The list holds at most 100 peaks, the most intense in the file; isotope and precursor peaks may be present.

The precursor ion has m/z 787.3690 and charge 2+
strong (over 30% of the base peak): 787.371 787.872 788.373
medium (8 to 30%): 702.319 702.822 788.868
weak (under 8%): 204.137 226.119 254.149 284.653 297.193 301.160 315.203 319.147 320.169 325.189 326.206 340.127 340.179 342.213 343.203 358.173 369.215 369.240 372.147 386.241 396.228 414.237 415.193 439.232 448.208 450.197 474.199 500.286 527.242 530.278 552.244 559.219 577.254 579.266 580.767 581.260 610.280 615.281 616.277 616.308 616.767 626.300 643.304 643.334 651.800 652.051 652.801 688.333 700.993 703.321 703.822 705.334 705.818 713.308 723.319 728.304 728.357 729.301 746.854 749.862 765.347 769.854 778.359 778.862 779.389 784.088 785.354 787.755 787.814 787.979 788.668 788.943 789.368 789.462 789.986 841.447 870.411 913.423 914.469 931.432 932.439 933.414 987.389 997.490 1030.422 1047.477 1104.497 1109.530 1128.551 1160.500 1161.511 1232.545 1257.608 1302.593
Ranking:
1. GITAAGGDPEKEEDGK (99%)
Theoretical neutral mass: 1572.7267 Da
Cleavages seen: 10 of 15
Measured neutral mass: 1572.723 Da
Residues whose order the peaks leave open: G1-I2, G7-D8, P9-E10, E13-D14, G15-K16
Annotated peaks: 204.137 (y2) | 254.149 (b3-H2O) | 315.203 (a4) | 325.189 (b4-H2O) | 343.203 (b4) | 386.241 (a5) | 396.228 (b5-H2O) | 414.237 (b5) | 448.208 (y4) | 552.244 (y10 2+) | 577.254 (y5) | 580.767 (y11 2+) | 616.277 (y12 2+) | 643.304 (b8) | 651.800 (y13 2+) | 702.319 (y14 2+) | 702.822 (y14 2+ 13C) | 703.321 (y14 2+ 13C2) | 703.822 (y14 2+ 13C3) | 705.334 (y6) | 705.818 (b15-NH3 2+) | 749.862 (y15-H2O 2+) | 778.359 (precursor-H2O 2+) | 778.862 (precursor-NH3 2+) | 787.371 (precursor 2+) | 787.872 (precursor 2+ 13C) | 788.373 (precursor 2+ 13C2) | 788.868 (precursor 2+ 13C3) | 913.423 (y8-H2O) | 931.432 (y8) | 932.439 (y8 13C) | 997.490 (b11) | 1109.530 (b12-NH3) | 1160.500 (y11) | 1161.511 (y11 13C) | 1302.593 (y13)

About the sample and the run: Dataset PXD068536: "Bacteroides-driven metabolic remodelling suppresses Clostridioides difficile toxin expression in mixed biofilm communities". The analysed material came from Phocaeicola dorei CL02T00C15. Sample details: strain: CL02T00C15; medium: SAB+ broth. Digestion of the proteins employed trypsin. Which instrument? timsTOF Pro.